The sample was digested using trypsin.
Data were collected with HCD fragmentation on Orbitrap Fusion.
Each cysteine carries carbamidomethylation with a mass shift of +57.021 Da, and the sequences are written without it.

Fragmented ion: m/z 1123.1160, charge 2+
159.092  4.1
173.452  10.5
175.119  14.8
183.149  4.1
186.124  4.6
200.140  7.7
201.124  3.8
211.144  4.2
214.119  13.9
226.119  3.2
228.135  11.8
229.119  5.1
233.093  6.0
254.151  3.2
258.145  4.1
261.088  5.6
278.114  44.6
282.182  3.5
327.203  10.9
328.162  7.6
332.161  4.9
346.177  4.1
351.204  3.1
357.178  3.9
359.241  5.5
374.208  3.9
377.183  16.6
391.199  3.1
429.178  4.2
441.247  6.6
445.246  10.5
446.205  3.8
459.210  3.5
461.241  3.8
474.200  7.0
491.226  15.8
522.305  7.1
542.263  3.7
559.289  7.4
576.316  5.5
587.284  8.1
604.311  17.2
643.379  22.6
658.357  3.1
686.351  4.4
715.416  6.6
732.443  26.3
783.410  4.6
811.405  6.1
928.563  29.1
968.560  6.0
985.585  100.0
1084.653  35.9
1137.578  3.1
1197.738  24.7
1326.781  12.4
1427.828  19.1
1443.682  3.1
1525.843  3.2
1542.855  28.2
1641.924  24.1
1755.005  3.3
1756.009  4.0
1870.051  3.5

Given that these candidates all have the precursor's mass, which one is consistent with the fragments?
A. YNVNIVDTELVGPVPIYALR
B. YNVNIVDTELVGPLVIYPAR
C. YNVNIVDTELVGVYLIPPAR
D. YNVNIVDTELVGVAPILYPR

Select A (YNVNIVDTELVGPVPIYALR). Looking at matched b and y ions, we get 17 for A, 14 for B, 14 for C and 14 for D.

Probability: 0.99
Matched peaks: 175.119 (y1) | 183.149 (int PI-CO) | 186.124 (int NV-CO) | 200.140 (int NI-CO) | 211.144 (int PI) | 214.119 (int NV) | 228.135 (int NI) | 254.151 (int VGP) | 261.088 (b2-NH3) | 278.114 (b2) | 327.203 (int VNI) | 328.162 (int NVN) | 351.204 (int GPVP) | 359.241 (y3) | 374.208 (int PIY) | 377.183 (b3) | 441.247 (int NVNI) | 445.246 (int PIYA) | 459.210 (int DTEL) | 474.200 (b4-NH3) | 491.226 (b4) | 522.305 (y4) | 576.316 (a5) | 587.284 (b5-NH3) | 604.311 (b5) | 686.351 (b6-NH3) | 715.416 (y6-NH3) | 732.443 (y6) | 928.563 (y8) | 968.560 (y9-NH3) | 985.585 (y9) | 1084.653 (y10) | 1197.738 (y11) | 1326.781 (y12) | 1427.828 (y13) | 1525.843 (y14-NH3) | 1542.855 (y14) | 1641.924 (y15) | 1755.005 (y16) | 1756.009 (y16 iso1)